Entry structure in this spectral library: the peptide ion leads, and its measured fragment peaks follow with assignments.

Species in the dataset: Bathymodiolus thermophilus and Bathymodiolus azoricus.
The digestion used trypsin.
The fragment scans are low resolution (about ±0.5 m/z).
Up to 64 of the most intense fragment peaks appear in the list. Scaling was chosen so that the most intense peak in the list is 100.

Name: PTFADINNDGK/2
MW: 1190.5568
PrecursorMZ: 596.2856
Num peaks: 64
171.31 6 a2
199.18 15 b2
204.18 10 y2
328.42 11
346.36 8 b3
417.34 15 b4
433.25 11 y4
476.41 9
483.52 6
486.44 5
497.59 8
504.15 6
514.34 9 b5-H2O
530.50 14
531.39 13
532.34 29 b5
533.40 7 b5 M+1
535.54 5
544.10 6
547.26 29 y5
548.31 9 y5 M+1
551.27 7
565.69 5
572.70 5
574.14 11
575.11 6
578.25 24
579.20 19
579.95 5
581.02 6
582.56 6
583.53 8
584.52 12
587.12 90 precursor-H2O++
587.92 68
626.35 5
636.70 7
645.42 8 b6
660.44 35 y6
661.47 9 y6 M+1
727.57 9
732.94 22
733.76 12
750.68 8
751.85 7
757.39 8 y7-H2O
759.34 5 b7
760.57 5
775.39 52 y7
776.47 18 y7 M+1
805.24 6
846.45 43 y8
847.49 12 y8 M+1
879.47 6
977.65 6
978.61 9
988.55 23 b9
989.53 11 b9 M+1
993.49 100 y9
994.61 59 y9 M+1
1094.54 17 y10
1095.54 11 y10 M+1
1104.61 9
1105.75 6
Reliability: 99%